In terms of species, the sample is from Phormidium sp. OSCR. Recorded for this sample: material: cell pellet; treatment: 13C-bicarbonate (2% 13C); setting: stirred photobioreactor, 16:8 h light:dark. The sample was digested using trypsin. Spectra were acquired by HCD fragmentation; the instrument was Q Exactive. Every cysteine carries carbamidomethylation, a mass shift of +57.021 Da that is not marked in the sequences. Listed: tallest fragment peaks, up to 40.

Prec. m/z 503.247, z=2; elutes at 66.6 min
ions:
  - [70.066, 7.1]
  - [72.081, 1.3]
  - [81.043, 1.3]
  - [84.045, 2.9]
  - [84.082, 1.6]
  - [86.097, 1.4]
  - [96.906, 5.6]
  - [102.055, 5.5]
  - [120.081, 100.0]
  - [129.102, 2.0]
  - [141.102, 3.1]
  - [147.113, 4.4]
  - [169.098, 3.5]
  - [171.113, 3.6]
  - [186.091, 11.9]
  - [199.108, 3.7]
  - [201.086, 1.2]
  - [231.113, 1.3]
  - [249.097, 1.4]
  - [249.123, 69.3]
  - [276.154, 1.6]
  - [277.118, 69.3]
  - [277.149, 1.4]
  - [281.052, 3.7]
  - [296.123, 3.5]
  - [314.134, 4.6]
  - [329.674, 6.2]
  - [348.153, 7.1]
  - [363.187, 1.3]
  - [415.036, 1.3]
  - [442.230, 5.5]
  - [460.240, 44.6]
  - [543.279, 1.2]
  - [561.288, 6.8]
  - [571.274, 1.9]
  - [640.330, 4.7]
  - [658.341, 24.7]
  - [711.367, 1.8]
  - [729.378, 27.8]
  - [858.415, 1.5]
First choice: FEAPTPSEK
Chance of being right: 99%
Competing matches: none close
Modified residues: none
Formula: C45H68N10O16
Share of listed intensity explained: 93%
Bond coverage: 8 of 8
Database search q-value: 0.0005
Precursor neutral mass: 1004.479 Da
Order taken from the database: none
Fragment ions: 120.08 [immonium F], 277.12 [b2], 249.12 [a2], 460.24 [y4], 729.38 [y7], 658.34 [y6], 70.07 [immonium P], 348.15 [b3], 561.29 [y5], 329.67 [y6++], 442.23 [y4-H2O], 102.06 [immonium E], 640.33 [y6-H2O], 314.13 [int PSE], 147.11 [y1], 199.11 [int PT], 171.11 [int PT-CO], 296.12 [int PSE-H2O], 169.10 [int AP], 141.10 [int AP-CO], 84.05 [immonium E-H2O], 129.10 [y1-H2O], 711.37 [y7-H2O], 276.15 [y2], 84.08 [immonium K-NH3], 858.42 [y8], 363.19 [y3], 201.09 [int EA], 543.28 [y5-H2O]